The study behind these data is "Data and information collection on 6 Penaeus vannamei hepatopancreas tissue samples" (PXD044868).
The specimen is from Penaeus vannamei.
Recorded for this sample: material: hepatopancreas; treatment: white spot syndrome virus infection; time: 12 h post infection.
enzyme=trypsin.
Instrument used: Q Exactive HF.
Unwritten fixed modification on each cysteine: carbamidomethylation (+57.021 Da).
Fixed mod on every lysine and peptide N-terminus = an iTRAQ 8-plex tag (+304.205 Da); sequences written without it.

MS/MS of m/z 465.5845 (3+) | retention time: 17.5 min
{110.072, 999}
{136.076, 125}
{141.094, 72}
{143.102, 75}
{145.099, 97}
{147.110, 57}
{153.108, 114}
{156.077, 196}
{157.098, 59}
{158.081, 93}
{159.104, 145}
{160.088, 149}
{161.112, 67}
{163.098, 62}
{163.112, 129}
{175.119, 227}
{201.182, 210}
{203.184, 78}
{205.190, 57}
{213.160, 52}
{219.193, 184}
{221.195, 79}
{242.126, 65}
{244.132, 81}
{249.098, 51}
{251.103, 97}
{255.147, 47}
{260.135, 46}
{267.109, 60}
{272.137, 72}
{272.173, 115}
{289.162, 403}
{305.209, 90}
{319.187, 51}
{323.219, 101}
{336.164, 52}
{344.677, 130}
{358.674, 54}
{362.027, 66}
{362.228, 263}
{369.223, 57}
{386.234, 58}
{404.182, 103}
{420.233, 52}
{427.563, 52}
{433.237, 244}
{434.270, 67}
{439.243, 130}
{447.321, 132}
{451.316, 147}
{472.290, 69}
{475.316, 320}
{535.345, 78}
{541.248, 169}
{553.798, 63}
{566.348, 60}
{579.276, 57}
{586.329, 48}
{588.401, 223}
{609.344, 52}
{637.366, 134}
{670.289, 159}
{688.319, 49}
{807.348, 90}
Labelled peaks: 110.072 is imm H; 175.119 is y(1); 249.098 is int(HE-H2O); 267.109 is int(HE); 272.137 is y(2)-NH3; 289.162 is y(2); 447.321 is a(2); 475.316 is b(2); 541.248 is y(4); 553.798 is b(7)++; 588.401 is b(3); 670.289 is y(5); 807.348 is y(6)
Sequence: GILHEHDNR [99%]
Modified residues: only the fixed ones; Monoisotopic mass: 1393.7369 Da; Precursor error: -3.8 ppm; Share of listed intensity explained: 38%; From protein: Putative syntaxin 1A isoform X2 (C7M84_003360, A0A3R7PV44); Position in protein: 78-86; Protein's organism: Penaeus vannamei